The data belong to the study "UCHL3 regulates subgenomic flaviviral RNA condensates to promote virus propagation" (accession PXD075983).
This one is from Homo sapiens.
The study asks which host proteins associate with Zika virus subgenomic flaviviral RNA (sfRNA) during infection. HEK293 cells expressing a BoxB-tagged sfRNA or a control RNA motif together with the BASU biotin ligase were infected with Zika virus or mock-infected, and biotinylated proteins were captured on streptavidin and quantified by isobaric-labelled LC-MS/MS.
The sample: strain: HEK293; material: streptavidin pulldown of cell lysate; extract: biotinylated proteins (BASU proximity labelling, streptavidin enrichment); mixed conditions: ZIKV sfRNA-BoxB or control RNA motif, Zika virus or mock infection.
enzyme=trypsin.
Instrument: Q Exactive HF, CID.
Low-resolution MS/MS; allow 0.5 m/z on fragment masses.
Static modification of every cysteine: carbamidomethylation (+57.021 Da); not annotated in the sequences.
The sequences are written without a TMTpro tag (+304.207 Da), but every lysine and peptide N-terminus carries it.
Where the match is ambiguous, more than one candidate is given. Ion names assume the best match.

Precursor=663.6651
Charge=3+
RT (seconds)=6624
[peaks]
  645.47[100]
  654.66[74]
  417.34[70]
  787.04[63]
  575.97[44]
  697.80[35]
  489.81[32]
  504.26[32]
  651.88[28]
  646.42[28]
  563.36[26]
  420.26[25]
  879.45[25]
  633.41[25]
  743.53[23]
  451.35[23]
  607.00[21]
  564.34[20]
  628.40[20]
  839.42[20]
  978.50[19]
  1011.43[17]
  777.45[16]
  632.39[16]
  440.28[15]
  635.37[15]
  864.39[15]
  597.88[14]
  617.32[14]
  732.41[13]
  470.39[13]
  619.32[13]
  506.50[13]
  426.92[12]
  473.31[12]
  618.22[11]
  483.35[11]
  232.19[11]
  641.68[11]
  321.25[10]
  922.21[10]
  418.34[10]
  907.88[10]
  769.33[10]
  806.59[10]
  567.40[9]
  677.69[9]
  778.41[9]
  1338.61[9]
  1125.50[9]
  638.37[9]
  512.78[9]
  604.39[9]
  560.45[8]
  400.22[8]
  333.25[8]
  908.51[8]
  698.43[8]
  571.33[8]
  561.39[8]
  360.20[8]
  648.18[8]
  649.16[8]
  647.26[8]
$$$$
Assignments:
  232.19 y2+
  360.20 y3+
  417.34 y4+
  504.26 y5+
  617.32 y6+
  777.45 y7+
  864.39 y8+
  1011.43 y9+
  506.50 y9++
  420.26 b1+
  732.41 b5+
  978.50 b7+
  489.81 b7++
  1125.50 b8+
  563.36 b8++
  607.00 b9++
  743.53 b11++
  787.04 b12++
  907.88 b15++
  400.22 y4-NH3+
  597.88 b9-H2O++
  806.59 b13-H2O++
  879.45 b6+ or b14++
  418.34 y4+ isotope
  778.41 y7+ isotope
Peptide call: DPGTGFVFSCLSGQGR
Chance of being right: 0.99
Modifications: only the fixed ones
Molecular formula: C80[13C]7H134N22[15N]2O27S
Monoisotopic mass: 1987.9747 Da
Matched intensity: 42%
Cleavages seen: 11 of 15
From protein: Paladin (PALD1, Q9ULE6)
Residues: 652-667
Stretches of unproven order: P2-G5, F6-V7